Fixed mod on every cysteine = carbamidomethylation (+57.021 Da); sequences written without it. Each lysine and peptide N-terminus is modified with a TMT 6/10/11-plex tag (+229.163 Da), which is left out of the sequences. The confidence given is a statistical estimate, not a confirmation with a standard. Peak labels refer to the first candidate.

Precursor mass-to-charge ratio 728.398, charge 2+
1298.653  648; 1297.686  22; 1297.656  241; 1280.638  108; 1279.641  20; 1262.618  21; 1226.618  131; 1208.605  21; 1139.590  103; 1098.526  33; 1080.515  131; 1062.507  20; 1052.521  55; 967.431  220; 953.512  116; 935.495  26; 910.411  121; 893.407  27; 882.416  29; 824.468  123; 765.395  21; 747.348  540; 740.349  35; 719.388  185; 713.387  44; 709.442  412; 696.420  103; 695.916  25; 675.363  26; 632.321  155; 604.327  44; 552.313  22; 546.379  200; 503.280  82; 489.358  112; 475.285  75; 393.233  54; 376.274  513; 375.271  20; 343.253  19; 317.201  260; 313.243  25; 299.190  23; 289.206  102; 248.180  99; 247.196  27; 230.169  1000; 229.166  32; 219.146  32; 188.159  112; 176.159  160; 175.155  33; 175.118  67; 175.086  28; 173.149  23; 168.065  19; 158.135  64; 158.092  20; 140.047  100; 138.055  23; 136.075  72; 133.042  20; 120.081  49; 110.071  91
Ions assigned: 376.274: y1+ +K | 489.358: y2+ +I | 546.379: y3+ +G | 709.442: y4+ +Y | 824.468: y5+ +D | 953.512: y6+ +E | 1139.590: y7+ +W | 317.201: b1+ +S | 503.280: b2+ +W | 632.321: b3+ +E | 747.348: b4+ +D | 910.411: b5+ +Y | 967.431: b6+ +G | 1080.515: b7+ +I | 935.495: y6-H2O+ | 1062.507: b7-H2O+ | 289.206: a1+ | 475.285: a2+ | 604.327: a3+ | 882.416: a5+ | 1052.521: a7+ | 719.388: precursor-H2O++ | 136.075: immonium Y | 230.169: cleaved tag
Rank 1: SWEDYGIK
Probability correct: 99%
Alternatives: none found
Elemental formula: C62[13C]8H104N12[15N]2O19
Calculated mass: 1454.7811 Da
Share of listed intensity explained: 64%
Bond coverage: 7 of 7
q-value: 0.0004
From protein: DUF3456 domain-containing protein (NEMVEDRAFT_v1g240423, A7RSQ2)
Location: 111-118

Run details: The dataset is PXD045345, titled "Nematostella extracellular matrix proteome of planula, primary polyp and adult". Source organism: Nematostella vectensis. Conditions of this sample: material: decellularized mesoglea (extracellular matrix). The peptides come from proteins digested with trypsin. Source instrument: Q Exactive.